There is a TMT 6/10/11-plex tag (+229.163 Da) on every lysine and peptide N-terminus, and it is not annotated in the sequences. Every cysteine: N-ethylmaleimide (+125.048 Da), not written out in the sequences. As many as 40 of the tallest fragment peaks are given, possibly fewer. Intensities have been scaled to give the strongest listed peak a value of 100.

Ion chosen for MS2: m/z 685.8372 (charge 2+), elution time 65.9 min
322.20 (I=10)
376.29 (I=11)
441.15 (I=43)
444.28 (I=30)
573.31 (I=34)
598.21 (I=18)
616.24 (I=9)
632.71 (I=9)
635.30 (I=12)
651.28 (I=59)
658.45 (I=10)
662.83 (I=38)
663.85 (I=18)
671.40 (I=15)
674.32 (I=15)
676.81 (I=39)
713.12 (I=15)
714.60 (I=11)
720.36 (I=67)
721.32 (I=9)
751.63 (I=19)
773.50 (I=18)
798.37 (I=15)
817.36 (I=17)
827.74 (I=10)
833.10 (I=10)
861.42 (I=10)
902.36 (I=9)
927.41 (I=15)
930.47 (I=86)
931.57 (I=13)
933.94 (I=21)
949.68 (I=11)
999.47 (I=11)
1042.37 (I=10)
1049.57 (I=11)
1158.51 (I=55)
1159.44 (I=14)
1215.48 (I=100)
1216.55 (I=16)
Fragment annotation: 441.15 = y3 | 651.28 = y5 | 798.37 = y6 | 927.41 = y7 | 1042.37 = y8 | 444.28 = b2 | 573.31 = b3 | 720.36 = b4 | 817.36 = b5 | 930.47 = b6 | 1158.51 = b7 | 1215.48 = b8 | 676.81 = prec-18^2+ | 721.32 = b4 isotope | 931.57 = b6 isotope | 1159.44 = b7 isotope | 1216.55 = b8 isotope
Interpretation: VDEFPLCGH
Probability: 99%
PTMs: only the fixed ones
Calculated monoisotopic mass: 1369.6539 Da
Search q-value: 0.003
Measured neutral mass: 1369.660 Da

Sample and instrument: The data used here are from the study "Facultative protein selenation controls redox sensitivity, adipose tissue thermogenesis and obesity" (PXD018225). In terms of species, the sample is from Mus musculus. The protease here was trypsin. Acquisition: CID on LTQ Orbitrap Velos. Fragments were measured at unit resolution, so match them within 0.5 m/z.